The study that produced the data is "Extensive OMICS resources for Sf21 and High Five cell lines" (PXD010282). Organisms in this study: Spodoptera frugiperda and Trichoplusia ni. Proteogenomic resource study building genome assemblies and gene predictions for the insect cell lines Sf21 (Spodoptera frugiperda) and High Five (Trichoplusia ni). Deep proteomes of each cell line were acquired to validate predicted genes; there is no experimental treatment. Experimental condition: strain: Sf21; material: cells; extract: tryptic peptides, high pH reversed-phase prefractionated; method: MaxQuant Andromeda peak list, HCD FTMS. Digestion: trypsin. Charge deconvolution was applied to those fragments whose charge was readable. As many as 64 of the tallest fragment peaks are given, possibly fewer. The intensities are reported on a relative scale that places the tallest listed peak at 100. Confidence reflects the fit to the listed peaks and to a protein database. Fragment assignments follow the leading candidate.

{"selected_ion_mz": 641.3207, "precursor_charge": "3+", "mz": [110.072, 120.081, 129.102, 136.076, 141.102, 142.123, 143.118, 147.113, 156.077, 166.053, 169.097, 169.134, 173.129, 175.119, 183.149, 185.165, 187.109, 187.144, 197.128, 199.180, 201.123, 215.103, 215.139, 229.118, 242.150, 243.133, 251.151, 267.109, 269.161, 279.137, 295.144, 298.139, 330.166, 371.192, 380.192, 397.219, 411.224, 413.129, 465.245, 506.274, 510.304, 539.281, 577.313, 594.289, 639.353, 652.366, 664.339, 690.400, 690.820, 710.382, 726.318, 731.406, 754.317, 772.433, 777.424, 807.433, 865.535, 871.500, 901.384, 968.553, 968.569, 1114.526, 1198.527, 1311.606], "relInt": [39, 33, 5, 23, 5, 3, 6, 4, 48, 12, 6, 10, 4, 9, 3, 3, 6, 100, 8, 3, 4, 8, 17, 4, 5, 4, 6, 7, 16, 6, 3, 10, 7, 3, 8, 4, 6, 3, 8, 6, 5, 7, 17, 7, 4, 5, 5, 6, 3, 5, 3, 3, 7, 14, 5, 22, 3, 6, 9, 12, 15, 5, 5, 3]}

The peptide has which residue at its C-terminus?
Histidine, i.e. H.

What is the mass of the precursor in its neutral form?
That works out to 1920.940 Da: (m/z − 1.00728) × 3.

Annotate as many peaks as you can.
156.077 -> y1 +H, 269.161 -> y2 +L, 397.219 -> y3 +Q, 510.304 -> y4 +L, 710.382 -> y6 +AE, 807.433 -> y7 +P, 1114.526 -> y9 +C(cam)F, 690.820 -> y11^2 +HE, 215.139 -> b2 +TL, 330.166 -> b3 +D, 251.151 -> y2-18, 380.192 -> y3-17, 197.128 -> b2-18, 411.224 -> b4-18, 187.144 -> a2, 141.102 -> internal PA-28, 169.097 -> internal PA, 187.109 -> internal DV-28, 201.123 -> internal LD-28, 215.103 -> internal DV, 229.118 -> internal LD, 242.150 -> internal LQ, 243.133 -> internal EL, 267.109 -> internal HE, 298.139 -> internal PAE, 371.192 -> internal ELQ, 465.245 -> internal DVIH, 539.281 -> internal PAELQ, 652.366 -> internal PAELQL, 110.072 -> imm. H, 120.081 -> imm. F

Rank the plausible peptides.
TLDVIHEC(cam)FPAELQLH (99%)

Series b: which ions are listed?
b2 and b3.

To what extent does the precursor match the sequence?
Error in ppm: -0.1 (calculated m/z 641.3207).